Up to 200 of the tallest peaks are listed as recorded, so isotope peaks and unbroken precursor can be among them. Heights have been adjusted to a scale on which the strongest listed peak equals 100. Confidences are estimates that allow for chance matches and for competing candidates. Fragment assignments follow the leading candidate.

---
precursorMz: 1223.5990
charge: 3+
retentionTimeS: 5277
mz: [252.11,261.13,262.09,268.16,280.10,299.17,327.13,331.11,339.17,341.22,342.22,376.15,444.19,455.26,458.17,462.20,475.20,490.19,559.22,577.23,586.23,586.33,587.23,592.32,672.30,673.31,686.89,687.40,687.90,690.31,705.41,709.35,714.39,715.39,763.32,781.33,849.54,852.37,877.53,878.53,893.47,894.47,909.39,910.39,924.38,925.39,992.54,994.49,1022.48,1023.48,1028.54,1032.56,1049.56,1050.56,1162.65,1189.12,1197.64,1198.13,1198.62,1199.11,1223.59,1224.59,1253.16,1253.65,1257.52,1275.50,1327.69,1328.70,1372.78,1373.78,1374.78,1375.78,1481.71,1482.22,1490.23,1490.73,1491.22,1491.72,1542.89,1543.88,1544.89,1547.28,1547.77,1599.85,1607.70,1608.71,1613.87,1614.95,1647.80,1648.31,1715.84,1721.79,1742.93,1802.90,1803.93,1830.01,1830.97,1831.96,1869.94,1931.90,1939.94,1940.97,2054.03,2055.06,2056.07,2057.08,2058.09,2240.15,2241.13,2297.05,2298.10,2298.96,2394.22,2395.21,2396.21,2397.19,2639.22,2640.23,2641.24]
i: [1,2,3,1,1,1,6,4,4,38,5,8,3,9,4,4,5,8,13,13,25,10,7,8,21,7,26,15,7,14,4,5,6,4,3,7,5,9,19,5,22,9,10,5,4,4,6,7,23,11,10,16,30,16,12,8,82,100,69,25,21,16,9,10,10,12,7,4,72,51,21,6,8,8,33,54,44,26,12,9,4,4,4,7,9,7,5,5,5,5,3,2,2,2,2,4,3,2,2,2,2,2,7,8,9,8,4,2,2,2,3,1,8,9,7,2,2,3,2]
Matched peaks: 341.22 [y3 +PPK]; 455.26 [y4 +N]; 592.32 [y5 +H]; 705.41 [y6 +I]; 893.47 [y8 +GM]; 992.54 [y9 +V]; 1049.56 [y10 +G]; 1162.65 [y11 +L]; 1372.78 [y13 +PL]; 686.89 [y13 2+]; 1542.89 [y15 +GL]; 1830.01 [y18 +SEA]; 1028.54 [y20 2+ +PE]; 2240.15 [y22 +PS]; 2394.22 [y24 +PG]; 1197.64 [y24 2+]; 1490.23 [y29 2+]; 376.15 [b3 +DLM[Oxidation]]; 490.19 [b5 +GG]; 577.23 [b6 +S]; 690.31 [b7 +L]; 1189.12 [y24-NH3 2+]; 1253.16 [y25-NH3 2+]; 1481.71 [y29-NH3 2+]; 559.22 [b6-H2O]; 672.30 [b7-H2O]; 1257.52 [b12-H2O]; 462.20 [a5]; 252.11 [internal HN]; 261.13 [internal LM[Oxidation]]; 262.09 [internal M[Oxidation]GG]; 268.16 [internal GLP]; 327.13 [internal PND]; 339.17 [internal PGPS]; 458.17 [internal PNDM]; 586.23 [internal PNDMQ]; 342.22 [y3 isotope]; 587.23 [internal PNDMQ isotope]; 673.31 [b7-H2O isotope]; 687.40 [y13 2+ isotope]; 687.90 [y13 2+ 2nd isotope]; 894.47 [y8 isotope]; 1050.56 [y10 isotope]; 1198.13 [y24 2+ isotope]; 1198.62 [y24 2+ 2nd isotope]; 1253.65 [y25-NH3 2+ isotope]; 1373.78 [y13 isotope]; 1374.78 [y13 2nd isotope]; 1375.78 [y13 3rd isotope]; 1482.22 [y29-NH3 2+ isotope]; 1490.73 [y29 2+ isotope]; 1491.22 [y29 2+ 2nd isotope]; 1491.72 [y29 2+ 3rd isotope]; 1543.88 [y15 isotope]; 1544.89 [y15 2nd isotope]; 2395.21 [y24 isotope]; 2396.21 [y24 2nd isotope]
Peptide: DLM[Oxidation]GGSLPNDMQPGPSPESEAGLPLLGVGMIHNPPK, 99%
Modifications: oxidation on M3 | Calculated monoisotopic mass: 3667.7684 Da | Error: +1.8 ppm | Cleavages seen: 18 of 35 | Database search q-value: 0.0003 | Source protein: Sal-like protein 4 (Sall4, Q8BX22) | Stretches of unproven order: D1-M3, P8-Q12, P13-G14, P15-S16, P17-E18, S19-A21, G22-L23, P24-L25, G29-M30, P34-K36

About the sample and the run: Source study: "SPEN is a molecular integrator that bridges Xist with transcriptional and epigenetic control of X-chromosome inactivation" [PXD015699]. In terms of species, the sample is from Mus musculus. Sample conditions: material: nuclear extract; extract: GFP-trap immunoprecipitate. Protein cleavage by trypsin. Mass spectrometer Q Exactive HF-X, fragmentation HCD.